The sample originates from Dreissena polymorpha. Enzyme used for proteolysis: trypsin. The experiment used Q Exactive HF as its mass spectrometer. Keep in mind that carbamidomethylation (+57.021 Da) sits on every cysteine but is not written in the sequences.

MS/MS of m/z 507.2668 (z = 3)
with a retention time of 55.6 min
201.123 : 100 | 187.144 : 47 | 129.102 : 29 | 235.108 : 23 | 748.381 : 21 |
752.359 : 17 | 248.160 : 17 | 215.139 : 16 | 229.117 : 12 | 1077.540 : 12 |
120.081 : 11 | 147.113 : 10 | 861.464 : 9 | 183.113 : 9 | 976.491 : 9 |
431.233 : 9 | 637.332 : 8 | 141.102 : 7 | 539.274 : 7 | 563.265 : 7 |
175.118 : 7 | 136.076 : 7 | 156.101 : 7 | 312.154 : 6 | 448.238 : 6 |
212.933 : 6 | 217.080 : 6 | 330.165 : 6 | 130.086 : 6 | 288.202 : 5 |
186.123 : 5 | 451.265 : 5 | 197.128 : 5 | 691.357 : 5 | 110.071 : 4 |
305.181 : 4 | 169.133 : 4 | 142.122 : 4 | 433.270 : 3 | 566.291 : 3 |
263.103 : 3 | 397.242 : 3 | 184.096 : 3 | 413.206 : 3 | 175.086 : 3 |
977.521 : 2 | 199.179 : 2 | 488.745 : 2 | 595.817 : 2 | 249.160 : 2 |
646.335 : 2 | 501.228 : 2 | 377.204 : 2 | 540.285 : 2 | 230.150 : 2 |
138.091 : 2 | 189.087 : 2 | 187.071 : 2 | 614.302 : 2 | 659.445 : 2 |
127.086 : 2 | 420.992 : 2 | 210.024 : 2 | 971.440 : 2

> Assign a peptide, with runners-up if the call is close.
1. DLTLTDIGKDAETK, 0.99

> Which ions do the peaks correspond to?
201.12 a2; 187.14 internal LT-CO; 129.10 y1-H2O; 748.38 y7; 248.16 y2; 215.14 internal LT; 229.12 b2; 1077.54 y10; 147.11 y1; 861.46 y8; 976.49 y9; 431.23 y8++; 637.33 y12-H2O++; 539.27 y10++; 563.27 y5; 312.15 b3-H2O; 448.24 y4; 217.08 internal TD; 330.17 b3; 130.09 y1-NH3; 186.12 internal GK; 197.13 internal LT-H2O; 691.36 y6; 488.75 y9++; 595.82 y11++; 646.34 y12++; 377.20 y3; 230.15 y2-H2O; 189.09 internal TD-CO; 187.07 internal DA